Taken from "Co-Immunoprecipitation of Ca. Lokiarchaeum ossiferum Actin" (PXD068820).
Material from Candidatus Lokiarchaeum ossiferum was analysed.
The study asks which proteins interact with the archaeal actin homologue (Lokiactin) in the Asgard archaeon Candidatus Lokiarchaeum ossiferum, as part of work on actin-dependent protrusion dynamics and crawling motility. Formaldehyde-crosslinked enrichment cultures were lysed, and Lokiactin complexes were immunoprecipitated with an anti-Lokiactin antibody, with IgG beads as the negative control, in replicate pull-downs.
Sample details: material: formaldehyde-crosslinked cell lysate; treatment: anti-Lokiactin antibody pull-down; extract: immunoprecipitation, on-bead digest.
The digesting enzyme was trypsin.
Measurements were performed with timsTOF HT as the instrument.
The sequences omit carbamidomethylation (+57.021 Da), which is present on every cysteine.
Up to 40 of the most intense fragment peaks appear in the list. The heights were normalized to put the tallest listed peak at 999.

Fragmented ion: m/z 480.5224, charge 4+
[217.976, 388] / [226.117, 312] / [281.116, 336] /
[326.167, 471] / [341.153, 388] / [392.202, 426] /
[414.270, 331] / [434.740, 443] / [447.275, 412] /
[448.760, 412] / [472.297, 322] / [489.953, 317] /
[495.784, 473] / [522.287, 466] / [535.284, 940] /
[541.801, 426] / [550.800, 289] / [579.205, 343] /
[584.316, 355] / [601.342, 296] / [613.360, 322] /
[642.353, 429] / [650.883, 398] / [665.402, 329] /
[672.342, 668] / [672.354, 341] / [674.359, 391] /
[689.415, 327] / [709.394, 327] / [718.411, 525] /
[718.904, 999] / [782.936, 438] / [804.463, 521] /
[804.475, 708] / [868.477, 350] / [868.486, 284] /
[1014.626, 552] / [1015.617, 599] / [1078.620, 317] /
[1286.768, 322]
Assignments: 535.284 y5+; 672.354 y6+ +H; 868.477 y8+ +PV; 434.740 y8++; 1078.620 y10+ +PL; 718.411 y14++; 782.936 y15++ +E; 522.287 y15+++; 804.475 y8-CH4SO+; 709.394 y14-H2O++; 447.275 internal LPVH
Peptide candidates:
1) AAVIEAGTKPLPVHGIM(ox)AK [90%]
Mods: oxidation on M17
Calculated monoisotopic mass: 1918.0710 Da
Precursor mass error: -5.5 ppm
Share of listed intensity explained: 30%
Bonds covered: 6 of 18
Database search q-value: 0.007
Protein match: Dihydromethanophenazine:CoB--CoM heterodisulfide reductase subunit D (NEF87_004857, A0ABY6HYH4)
Location: 122-140
Species: Candidatus Lokiarchaeum
Neutral mass: 1918.060 Da
Order taken from the database: A1-I4, A6-K9, P10-L11, P12-V13, G15-K19